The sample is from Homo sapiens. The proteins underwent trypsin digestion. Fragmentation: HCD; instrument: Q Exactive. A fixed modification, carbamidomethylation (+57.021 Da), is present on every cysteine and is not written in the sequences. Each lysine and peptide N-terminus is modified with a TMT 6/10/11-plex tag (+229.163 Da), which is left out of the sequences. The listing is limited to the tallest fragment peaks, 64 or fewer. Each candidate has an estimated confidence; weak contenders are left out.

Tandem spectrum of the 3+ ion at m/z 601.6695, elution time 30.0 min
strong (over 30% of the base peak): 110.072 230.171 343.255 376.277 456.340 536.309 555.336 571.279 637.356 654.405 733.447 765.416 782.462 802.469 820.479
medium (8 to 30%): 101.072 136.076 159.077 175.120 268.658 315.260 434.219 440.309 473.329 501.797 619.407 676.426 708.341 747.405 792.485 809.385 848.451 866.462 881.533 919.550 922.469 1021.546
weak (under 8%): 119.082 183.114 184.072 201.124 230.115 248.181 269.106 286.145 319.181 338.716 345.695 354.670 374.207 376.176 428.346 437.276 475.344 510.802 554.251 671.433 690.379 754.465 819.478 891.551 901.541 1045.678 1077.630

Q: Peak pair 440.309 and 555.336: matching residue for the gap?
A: Observed difference: 115.027. Matching residue: aspartate (D). Residue mass: 115.027.

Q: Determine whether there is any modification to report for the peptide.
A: The answer is no.

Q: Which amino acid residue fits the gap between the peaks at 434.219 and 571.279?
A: The match is histidine (H): gap 137.060, residue mass 137.059.

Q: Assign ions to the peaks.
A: b3 at 555.336, cleaved tag at 230.171, b5 at 782.462, H immonium at 110.072, b4 at 654.405, y4 at 571.279, y6 at 809.385, b6 at 881.533, y5 at 708.341, y7 at 922.469, Q immonium at 101.072, y3 at 434.219, y1 at 175.120, y8 at 1021.546, b2 at 440.309, y4-NH3 at 554.251, a5 at 754.465, y4^2+ at 286.145, y5^2+ at 354.670, internal THH at 376.176

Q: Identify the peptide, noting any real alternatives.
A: PIDVQVITHHMQR [secure, 99%]

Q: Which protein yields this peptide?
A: Actin-related protein 3 (ACTR3, P61158), residues 362 to 374.

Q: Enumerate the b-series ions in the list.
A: b2, b3, b4, b5 and b6.